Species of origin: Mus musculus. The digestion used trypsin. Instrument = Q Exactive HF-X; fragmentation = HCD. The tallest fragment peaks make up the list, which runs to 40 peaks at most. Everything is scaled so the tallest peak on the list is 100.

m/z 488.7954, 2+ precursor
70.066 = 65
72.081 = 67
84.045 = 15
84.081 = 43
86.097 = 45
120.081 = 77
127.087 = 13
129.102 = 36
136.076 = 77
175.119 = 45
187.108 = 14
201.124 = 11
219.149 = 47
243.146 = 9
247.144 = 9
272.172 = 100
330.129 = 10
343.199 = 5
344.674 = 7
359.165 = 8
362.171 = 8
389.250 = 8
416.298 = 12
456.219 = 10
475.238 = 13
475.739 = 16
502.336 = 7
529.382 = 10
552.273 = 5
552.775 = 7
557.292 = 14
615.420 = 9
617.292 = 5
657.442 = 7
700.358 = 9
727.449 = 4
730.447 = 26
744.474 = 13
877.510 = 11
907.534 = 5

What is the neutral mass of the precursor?
Computed: 975.576 Da. Method: (m/z − 1.00728) × 2.

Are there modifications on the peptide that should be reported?
No modification to report.

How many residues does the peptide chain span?
Number of residues: 8.

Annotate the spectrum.
| m/z | ion |
|---|---|
| 389.250 | y3 +NKK |
| 502.336 | y4 +L |
| 615.420 | y5 +L |
| 730.447 | y6 +D |
| 877.510 | y7 +F |
| 247.144 | b2 +VF |
| 362.171 | b3 +D |
| 129.102 | y1-H2O |
| 219.149 | a2 |
| 72.081 | imm V |
| 84.081 | imm K-NH3 |
| 86.097 | imm L/I |
| 120.081 | imm F |

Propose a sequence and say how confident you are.
VFDLLNKK
Confidence: confident, 99%
Alternatives: none found
Probably co-isolated: KDVDVYSQILRK (3+), giving b3 343.199, y3 416.298, y4 529.382, b5 557.292, y5 657.442, y6 744.474, y7 907.534